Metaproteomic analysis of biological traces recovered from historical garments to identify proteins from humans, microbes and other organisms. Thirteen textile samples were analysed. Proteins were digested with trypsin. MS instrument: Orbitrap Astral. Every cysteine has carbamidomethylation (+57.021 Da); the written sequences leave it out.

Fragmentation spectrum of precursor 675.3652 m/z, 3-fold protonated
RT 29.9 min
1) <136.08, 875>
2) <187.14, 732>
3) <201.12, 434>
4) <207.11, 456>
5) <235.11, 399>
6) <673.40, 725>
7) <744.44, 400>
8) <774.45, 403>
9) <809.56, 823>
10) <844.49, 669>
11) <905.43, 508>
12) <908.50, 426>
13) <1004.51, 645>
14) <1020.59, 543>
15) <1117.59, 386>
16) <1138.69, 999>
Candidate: HPIVEDDVVIYAGATVLGR
Reliability: probable
PTMs: none; Precursor mass error: -0.0 ppm; Explained intensity: 57%; Backbone bonds with an ion: 5 of 18; Residues the ladder does not order: H1-V8, G13-R19
Peak annotations:
y7	673.40
y8	744.44
y10	1020.59
b8	905.43
b9	1004.51
b10	1117.59
int TV	201.12
int YA-CO	207.11
int YA	235.11
immonium Y	136.08